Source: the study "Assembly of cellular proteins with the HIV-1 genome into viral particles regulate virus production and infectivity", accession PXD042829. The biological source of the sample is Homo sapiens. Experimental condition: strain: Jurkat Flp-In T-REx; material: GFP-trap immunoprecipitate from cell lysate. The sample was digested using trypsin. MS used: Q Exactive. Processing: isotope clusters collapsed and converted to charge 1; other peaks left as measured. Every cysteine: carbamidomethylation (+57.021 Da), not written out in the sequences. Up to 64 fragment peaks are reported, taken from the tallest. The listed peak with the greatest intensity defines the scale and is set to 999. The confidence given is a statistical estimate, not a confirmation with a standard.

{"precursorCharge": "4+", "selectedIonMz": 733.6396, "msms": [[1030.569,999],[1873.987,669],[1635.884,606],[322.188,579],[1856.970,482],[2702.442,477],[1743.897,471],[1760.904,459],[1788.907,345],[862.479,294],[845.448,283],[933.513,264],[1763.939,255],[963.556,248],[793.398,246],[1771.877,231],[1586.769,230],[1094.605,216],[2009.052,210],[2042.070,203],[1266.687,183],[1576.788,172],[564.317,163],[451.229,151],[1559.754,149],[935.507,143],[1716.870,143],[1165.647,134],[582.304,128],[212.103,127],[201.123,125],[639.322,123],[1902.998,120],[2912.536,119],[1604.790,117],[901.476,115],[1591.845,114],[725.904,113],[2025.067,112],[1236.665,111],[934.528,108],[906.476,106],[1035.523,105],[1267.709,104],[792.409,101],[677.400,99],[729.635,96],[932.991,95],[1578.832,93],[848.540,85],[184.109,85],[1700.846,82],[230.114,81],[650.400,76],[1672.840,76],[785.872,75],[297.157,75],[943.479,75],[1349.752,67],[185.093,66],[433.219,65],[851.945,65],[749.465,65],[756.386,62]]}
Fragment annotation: none made
Candidate: unknown
Observed mass: 2930.529 Da